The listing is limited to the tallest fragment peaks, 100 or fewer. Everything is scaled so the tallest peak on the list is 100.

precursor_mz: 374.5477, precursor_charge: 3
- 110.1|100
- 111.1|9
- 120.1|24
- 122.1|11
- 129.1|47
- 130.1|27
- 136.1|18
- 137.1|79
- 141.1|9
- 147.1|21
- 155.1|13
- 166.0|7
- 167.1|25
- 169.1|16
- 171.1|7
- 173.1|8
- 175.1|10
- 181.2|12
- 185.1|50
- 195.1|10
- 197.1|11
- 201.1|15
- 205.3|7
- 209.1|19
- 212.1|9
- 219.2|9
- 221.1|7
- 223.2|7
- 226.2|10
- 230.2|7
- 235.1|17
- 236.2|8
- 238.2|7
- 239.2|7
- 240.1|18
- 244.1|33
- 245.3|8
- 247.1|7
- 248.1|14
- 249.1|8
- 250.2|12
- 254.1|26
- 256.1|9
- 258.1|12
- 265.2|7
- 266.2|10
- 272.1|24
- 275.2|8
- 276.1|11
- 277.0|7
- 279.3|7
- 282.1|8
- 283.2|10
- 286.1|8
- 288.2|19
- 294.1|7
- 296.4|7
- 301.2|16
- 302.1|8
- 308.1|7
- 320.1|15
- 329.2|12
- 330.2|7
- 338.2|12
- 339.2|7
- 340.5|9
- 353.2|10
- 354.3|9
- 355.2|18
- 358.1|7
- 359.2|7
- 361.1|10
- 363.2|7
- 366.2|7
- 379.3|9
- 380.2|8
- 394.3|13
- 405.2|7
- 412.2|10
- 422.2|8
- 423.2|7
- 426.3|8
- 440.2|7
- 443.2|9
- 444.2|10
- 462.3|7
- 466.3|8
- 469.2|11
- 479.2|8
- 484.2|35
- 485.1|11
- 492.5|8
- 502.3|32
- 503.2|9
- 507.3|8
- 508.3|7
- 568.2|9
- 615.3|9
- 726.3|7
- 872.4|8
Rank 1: LK[+8.0142]EQLETSR[+10.0083], 98%
PTMs: a heavy SILAC label on K2 and a heavy SILAC label on R9
Molecular formula: C34[13C]12H82N8[15N]6O17
Theoretical neutral mass: 1120.6207 Da
Precursor mass error: +0.5 ppm
Intensity explained: 18%
Bonds covered: 6 of 8
From protein: Afadin- and alpha-actinin-binding protein (SSX2IP, Q9Y2D8)
Taxon: Homo sapiens
Precursor neutral mass: 1120.621 Da
Stretches of unproven order: L1-K2, E6-T7
Fragment annotation: {"167.1": "y1-H2O", "185.1": "y1", "250.2": "b2", "254.1": "b4++ or y2-H2O", "272.1": "y2", "308.1": "y5++", "355.2": "y3-H2O", "379.3": "b3", "469.2": "b8++", "502.3": "y4", "503.2": "y4 M+1", "507.3": "b4", "615.3": "y5", "872.4": "y7"}

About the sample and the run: This one is from Homo sapiens. The mass spectrometer was Orbitrap Fusion. Expect fragment mass errors of up to 0.5 m/z.